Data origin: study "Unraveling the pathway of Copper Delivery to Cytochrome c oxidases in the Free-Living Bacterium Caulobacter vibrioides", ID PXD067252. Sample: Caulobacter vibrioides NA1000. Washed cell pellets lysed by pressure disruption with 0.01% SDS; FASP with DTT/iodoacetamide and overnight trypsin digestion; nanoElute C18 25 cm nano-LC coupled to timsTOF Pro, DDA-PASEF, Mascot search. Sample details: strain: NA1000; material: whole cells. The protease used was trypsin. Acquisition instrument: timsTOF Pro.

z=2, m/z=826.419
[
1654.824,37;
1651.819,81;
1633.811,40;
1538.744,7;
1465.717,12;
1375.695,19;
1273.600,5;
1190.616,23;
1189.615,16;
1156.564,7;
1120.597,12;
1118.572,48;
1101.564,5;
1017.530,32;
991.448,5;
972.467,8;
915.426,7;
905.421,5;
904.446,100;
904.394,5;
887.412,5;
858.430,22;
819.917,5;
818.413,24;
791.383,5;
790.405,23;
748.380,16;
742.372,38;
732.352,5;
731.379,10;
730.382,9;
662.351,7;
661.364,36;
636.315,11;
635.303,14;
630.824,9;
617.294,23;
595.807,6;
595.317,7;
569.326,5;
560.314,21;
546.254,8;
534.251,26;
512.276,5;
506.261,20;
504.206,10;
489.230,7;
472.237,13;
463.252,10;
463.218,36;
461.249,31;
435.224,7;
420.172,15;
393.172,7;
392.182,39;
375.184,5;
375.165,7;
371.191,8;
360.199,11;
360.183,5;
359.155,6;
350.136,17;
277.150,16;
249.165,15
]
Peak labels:
y(3)	360.199
y(4)	461.249
y(5)	560.314
y(6)	661.364
y(7)	790.405
y(8)	904.446
y(9)	1017.530
y(10)	1118.572
y(11)	1189.615
y(11)++	595.317
y(12)++	630.824
y(13)	1375.695
y(14)	1538.744
b(2)	277.150
b(3)	392.182
b(4)	463.218
b(5)	534.251
b(6)	635.303
b(7)	748.380
y(8)-NH3	887.412
y(10)-NH3	1101.564
b(6)-H2O	617.294
b(7)-H2O	730.382
a(4)	435.224
a(5)	506.261
precursor	1651.819
int(YDA)	350.136
int(DAAT)	359.155
y(11) M+1	1190.616
Top candidate: LYDAATLNETVTGQR [99%]
Chemical formula: C70H114N20O26
Monoisotopic mass: 1650.8213 Da
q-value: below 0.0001
Protein match: TolB protein (CCNA_00115, A0A0H3C2S9)
Residues: 1067-1081
Measured neutral mass: 1650.823 Da
Order not fixed by the main ion series: G13-R15